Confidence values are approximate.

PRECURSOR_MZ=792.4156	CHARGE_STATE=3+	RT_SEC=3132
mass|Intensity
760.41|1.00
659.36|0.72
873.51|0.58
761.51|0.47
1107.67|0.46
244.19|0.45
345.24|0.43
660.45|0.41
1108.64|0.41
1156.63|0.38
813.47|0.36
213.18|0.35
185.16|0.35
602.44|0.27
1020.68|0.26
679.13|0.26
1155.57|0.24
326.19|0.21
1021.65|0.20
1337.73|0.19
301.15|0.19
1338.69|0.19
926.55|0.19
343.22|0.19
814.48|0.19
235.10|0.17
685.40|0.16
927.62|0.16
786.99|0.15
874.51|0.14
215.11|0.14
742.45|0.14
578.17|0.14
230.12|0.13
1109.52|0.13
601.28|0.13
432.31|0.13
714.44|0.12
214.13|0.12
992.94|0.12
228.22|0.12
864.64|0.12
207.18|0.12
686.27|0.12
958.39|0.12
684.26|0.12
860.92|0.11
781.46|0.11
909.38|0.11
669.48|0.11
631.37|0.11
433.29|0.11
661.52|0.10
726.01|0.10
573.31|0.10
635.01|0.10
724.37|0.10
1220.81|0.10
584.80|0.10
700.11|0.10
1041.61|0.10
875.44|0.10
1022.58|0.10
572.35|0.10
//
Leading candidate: IVLEDDGALNDLSFLTGGISTPK
How sure: 0.99
Also possible: none
PTMs: none
Theoretical neutral mass: 2374.2268 Da
Error: -0.8 ppm
Bond coverage: 15 of 22
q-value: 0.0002
Organism: Ruminiclostridium cellulolyticum
Measured neutral mass: 2374.225 Da
Stretches of unproven order: I1-V2, E4-D6, G7-A8, N10-D11, G18-I19, P22-K23
What each peak is: 244.19 is y2, 345.24 is y3, 432.31 is y4, 602.44 is y6, 659.36 is y7, 760.41 is y8, 873.51 is y9, 1020.68 is y10, 1107.67 is y11, 1220.81 is y12, 213.18 is b2, 326.19 is b3, 685.40 is b6, 813.47 is b8, 926.55 is b9, 1155.57 is b11, 578.17 is b11^2, 635.01 is b12^2, 724.37 is b7-H2O, 1337.73 is b13-H2O, 669.48 is b13-H2O^2, 185.16 is a2, 714.44 is a7, 742.45 is b7 or y8-H2O, 761.51 is y8 iso1, 814.48 is b8 iso1, 874.51 is y9 iso1, 1021.65 is y10 iso1, 1338.69 is b13-H2O iso1

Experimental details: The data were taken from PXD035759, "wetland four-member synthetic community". Sample details: organism: Ruminiclostridium cellulolyticum + Desulfovibrio vulgaris + Methanospirillum hungatei + Methanosaeta concilii; strain: H10 + Hildenborough + JF-1 + GP6; material: cells (quad-culture cell pellet); medium: modified VM medium with 10 g/L cellulose. Digestion protease: trypsin. These are HCD spectra acquired on LTQ Orbitrap Elite. Fragment masses are of low resolution, good to about 0.5 m/z.